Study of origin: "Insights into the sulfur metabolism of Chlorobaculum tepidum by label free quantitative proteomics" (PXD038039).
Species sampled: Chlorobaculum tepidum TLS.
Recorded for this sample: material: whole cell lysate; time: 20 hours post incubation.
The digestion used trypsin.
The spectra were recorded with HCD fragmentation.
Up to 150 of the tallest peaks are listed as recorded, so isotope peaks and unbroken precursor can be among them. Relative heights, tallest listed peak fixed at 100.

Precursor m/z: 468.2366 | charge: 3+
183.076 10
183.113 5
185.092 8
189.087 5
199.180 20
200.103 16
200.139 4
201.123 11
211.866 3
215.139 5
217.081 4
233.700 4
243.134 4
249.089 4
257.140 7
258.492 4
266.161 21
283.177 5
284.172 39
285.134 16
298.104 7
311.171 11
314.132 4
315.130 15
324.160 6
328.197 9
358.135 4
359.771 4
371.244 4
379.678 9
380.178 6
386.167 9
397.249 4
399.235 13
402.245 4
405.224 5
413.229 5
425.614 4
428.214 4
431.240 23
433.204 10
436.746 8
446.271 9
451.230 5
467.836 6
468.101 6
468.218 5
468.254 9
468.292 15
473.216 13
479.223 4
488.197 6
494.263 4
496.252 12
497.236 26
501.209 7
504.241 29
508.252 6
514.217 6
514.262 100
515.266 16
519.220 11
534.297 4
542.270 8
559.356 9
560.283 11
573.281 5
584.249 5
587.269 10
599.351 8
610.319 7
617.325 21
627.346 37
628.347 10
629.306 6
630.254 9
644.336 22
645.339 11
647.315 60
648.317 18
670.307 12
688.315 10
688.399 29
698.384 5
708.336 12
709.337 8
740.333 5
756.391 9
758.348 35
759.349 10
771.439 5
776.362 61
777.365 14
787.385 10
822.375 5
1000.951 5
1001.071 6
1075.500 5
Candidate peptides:
1. KAQADIESEFHK 99%
Modifications: none
Formula: C61H95N17O21
Calculated mass: 1401.6888 Da
Precursor mass error: -0.6 ppm
Intensity explained: 60%
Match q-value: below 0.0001
Protein match: Sec-independent protein translocase protein TatA (tatA, Q8KCA8)
Protein positions: 40-51
Taxon: Chlorobaculum tepidum
Fragment assignments: 183.113 b2-NH3, 189.087 ES-CO internal, 200.103 AQ internal, 200.139 b2, 215.139 IE-CO internal, 217.081 ES internal, 243.134 IE internal, 257.140 FH-CO internal, 266.161 y2-H2O, 284.172 y2, 285.134 FH internal, 311.171 b3-NH3, 315.130 QAD internal, 324.160 y5²⁺, 328.197 b3, 379.678 y6-H2O²⁺, 380.178 y6-H2O²⁺ M+1, 386.167 AQAD internal, 399.235 b4, 413.229 y3-H2O, 428.214 QADI internal, 431.240 y3, 496.252 b5-H2O, 497.236 b5-NH3, 501.209 SEFH internal, 514.262 b5, 515.266 b5 M+1, 542.270 y4-H2O, 560.283 y4, 599.351 a6, 610.319 b6-NH3, 627.346 b6, 628.347 b6 M+1, 629.306 y5-H2O, 647.315 y5, 648.317 y5 M+1, 756.391 b7, 758.348 y6-H2O, 759.349 y6-H2O M+1, 776.362 y6, 777.365 y6 M+1, 1075.500 y9